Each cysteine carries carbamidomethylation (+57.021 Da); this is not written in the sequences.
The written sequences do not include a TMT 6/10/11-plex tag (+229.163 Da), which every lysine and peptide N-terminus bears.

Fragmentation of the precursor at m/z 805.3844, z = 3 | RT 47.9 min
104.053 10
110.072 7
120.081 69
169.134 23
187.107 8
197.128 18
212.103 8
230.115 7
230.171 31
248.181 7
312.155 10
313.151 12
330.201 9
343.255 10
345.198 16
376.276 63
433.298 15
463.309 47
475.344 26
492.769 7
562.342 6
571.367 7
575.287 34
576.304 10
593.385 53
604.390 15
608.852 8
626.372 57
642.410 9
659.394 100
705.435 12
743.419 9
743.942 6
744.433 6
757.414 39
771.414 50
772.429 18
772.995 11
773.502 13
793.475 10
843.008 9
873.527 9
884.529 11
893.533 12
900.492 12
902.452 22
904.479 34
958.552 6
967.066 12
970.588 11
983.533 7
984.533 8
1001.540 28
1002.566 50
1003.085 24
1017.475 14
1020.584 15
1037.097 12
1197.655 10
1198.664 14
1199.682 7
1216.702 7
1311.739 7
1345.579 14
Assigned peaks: immonium M 104.053; immonium F 120.081; cleaved tag 230.171; b(1) 345.198; y(1) 376.276; y(2) 463.309; b(3) 575.287; y(3) 626.372; a(5) 743.419; y(4) 757.414; b(5) 771.414; b(6) 902.452; y(5) 904.479; b(7) 1017.475; b(11)-H2O 1345.579
Assignment: N[+0.9840]TEPVMDSDGSFFMYSK
Estimated confidence: firm, 99%
Chemical formula: C101[13C]8H162N20[15N]2O35S2
Mass error: +3.7 ppm
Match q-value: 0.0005
Neutral mass: 2413.131 Da

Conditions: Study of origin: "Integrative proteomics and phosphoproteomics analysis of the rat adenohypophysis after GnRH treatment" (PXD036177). Derived from Rattus norvegicus. Sample details: material: adenohypophysis; multiplexed conditions: negative control and GnRH (gonadorelin) treated. Protease: trypsin. MS2 spectra: HCD, acquired on Q Exactive HF.